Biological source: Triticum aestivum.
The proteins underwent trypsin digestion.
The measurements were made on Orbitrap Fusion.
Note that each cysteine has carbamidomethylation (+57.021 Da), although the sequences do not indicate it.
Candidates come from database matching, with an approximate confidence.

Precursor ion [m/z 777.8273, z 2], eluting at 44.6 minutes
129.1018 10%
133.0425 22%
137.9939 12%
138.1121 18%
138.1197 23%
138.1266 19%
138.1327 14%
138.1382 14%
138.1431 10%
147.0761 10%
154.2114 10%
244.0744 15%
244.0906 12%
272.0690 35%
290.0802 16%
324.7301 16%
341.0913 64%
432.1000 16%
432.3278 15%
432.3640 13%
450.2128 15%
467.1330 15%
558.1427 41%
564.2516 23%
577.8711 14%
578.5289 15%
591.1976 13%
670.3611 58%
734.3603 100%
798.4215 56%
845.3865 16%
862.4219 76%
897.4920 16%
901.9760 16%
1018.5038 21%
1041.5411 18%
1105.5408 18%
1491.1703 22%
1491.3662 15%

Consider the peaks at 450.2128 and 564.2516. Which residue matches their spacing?
The difference is 114.0388, which corresponds to asparagine (N), residue mass 114.0429.

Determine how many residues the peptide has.
A total of 14 residues.

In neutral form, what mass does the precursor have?
(m/z − 1.00728) × 2 = 1553.640 Da.

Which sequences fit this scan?
  ECCSGVQGLNGM[Oxidation]AR (confident, 99%)

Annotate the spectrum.
450.2128: y(4)
564.2516: y(5)
734.3603: y(7)
862.4219: y(8)
1018.5038: y(10)
1105.5408: y(11)
290.0802: b(2)
670.3611: y(7)-CH4SO
798.4215: y(8)-CH4SO
845.3865: y(8)-NH3
897.4920: y(9)-CH4SO
1041.5411: y(11)-CH4SO
272.0690: b(2)-H2O
432.1000: b(3)-H2O
133.0425: immonium C(cam)

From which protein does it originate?
Non-specific lipid-transfer protein (ltp9.4, Q5NE29), residues 57 to 70.

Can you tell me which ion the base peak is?
m/z 734.3603 corresponds to y(7), i.e. the last 7 residues (GLNGMAR), charge 1+.

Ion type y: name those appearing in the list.
y4, y5, y7, y8, y10 and y11.

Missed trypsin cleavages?
None were missed.